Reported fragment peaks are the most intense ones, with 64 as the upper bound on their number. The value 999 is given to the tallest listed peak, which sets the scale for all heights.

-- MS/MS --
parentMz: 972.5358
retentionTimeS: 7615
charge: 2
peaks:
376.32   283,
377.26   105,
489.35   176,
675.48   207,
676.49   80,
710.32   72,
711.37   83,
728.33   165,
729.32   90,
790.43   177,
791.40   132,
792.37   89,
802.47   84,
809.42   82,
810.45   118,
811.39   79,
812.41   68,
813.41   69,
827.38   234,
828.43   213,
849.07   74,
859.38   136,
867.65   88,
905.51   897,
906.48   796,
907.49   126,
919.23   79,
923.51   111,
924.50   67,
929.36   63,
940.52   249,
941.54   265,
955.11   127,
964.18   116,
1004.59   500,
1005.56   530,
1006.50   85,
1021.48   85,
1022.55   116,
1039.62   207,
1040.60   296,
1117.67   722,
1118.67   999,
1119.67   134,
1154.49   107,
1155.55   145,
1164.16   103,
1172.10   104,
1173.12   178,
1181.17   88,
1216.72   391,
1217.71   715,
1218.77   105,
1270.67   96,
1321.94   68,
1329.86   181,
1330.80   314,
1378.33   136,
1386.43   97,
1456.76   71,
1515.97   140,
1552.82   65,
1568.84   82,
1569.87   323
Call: VQSDGQIVLVDDWIK[+229.1629]
Certainty: very strong
Could also be: none
Calculated monoisotopic mass: 1943.0567 Da
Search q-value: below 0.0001
Species: Homo sapiens
Neutral mass: 1943.057 Da
Order taken from the database: V1-Q6
Annotation: 376.32 [y1] | 489.35 [y2] | 675.48 [y3] | 676.49 [y3 iso1] | 710.32 [b7-H2O] | 711.37 [b7-NH3] | 728.33 [b7] | 729.32 [b7 iso1] | 790.43 [y4] | 809.42 [b8-H2O] | 810.45 [b8-NH3] | 811.39 [b8-NH3 iso1] | 827.38 [b8] | 905.51 [y5] | 923.51 [b9-NH3] | 924.50 [b9-NH3 iso1] | 940.52 [b9] | 1004.59 [y6] | 1022.55 [b10-NH3] | 1039.62 [b10] | 1117.67 [y7] | 1154.49 [b11] | 1216.72 [y8] | 1329.86 [y9] | 1568.84 [b14]

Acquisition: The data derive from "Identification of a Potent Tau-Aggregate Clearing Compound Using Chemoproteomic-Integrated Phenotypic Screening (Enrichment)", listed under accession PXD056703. Sample origin: Homo sapiens. The peptides come from proteins digested with trypsin. The instrument in this experiment was Orbitrap Fusion Lumos; ions were fragmented by CID. MS2 resolution: low (0.5 m/z tolerance).